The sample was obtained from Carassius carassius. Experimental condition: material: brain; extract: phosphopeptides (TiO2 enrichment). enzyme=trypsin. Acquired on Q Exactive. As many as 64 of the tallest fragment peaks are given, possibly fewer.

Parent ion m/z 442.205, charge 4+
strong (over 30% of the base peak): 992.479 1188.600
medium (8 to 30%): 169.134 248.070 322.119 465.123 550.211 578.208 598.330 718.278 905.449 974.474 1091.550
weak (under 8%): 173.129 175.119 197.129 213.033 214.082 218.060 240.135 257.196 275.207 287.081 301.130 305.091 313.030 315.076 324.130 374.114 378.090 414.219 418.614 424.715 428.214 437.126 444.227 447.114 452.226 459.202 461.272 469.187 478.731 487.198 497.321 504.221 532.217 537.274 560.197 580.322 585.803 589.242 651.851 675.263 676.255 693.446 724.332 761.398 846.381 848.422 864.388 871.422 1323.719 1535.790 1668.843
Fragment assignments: int. PV-CO 169.13; int. PV 197.13; int. C[Carbamidomethyl]G 218.06; b2 248.07; y2-H2O 257.20; y2 275.21; b3-H2O 287.08; int. YH 301.13; b3 305.09; int. HGE 324.13; int. C[Carbamidomethyl]GC[Carbamidomethyl] 378.09; y7^2 424.72; int. PVSGS 428.21; a4 437.13; y8-H2O^2 444.23; b4-H2O 447.11; int. HGEK 452.23; y4 461.27; b4 465.12; y10-H2O^2 537.27; a5 550.21; b5-H2O 560.20; b5 578.21; y5-H2O 580.32; y11-H2O^2 585.80; y5 598.33; b6 675.26; y6 761.40; y7 848.42; y8 905.45; y9-H2O 974.47; y9 992.48; y10 1091.55; y11 1188.60
Potential peptides:
1) SC[Carbamidomethyl]GC[Carbamidomethyl]LPVSGSYHGEKK 99%
Mods: carbamidomethylation on C2 and carbamidomethylation on C4; Molecular formula: C73H116N22O25S2; Calculated mass: 1764.7923 Da; Matched intensity: 78%; Backbone bonds with an ion: 12 of 15